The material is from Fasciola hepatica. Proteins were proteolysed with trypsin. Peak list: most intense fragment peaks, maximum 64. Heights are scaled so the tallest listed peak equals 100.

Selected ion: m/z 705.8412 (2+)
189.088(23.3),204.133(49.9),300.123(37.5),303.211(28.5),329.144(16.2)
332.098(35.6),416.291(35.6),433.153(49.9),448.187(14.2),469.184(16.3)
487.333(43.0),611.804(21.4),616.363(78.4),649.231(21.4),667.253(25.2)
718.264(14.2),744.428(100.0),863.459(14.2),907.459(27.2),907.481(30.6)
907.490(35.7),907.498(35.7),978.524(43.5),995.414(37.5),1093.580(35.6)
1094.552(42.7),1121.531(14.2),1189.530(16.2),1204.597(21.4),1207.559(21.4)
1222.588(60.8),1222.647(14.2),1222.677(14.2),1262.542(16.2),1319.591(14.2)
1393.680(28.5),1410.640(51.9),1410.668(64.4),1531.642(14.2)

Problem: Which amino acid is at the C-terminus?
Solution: K, lysine.

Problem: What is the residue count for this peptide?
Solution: Length: 13 residues.

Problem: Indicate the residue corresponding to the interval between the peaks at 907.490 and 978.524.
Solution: The gap equals 71.034 and corresponds to alanine (A), which has a residue mass of 71.037.

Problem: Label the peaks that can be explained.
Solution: {"y2 +GK": 204.13, "y4 +LV": 416.29, "y5 +A": 487.33, "y6 +E": 616.36, "y7 +Q": 744.43, "y8 +Y": 907.49, "y9 +A": 978.52, "y11 +ED": 1222.59, "y11²⁺": 611.80, "b2 +TS": 189.09, "b4 +ED": 433.15, "b6 +AY": 667.25, "b9 +QEA": 995.41, "b11 +LV": 1207.56, "y11-H2O": 1204.60, "b3-H2O": 300.12, "b11-H2O": 1189.53, "internal QEA": 329.14}

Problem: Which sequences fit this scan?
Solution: TSEDAYQEALVGK
Certainty: 0.99

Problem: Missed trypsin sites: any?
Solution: There are none.

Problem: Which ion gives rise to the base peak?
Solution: Peak at m/z 744.428, assigned y7: the last 7 residues (QEALVGK), charge 1+.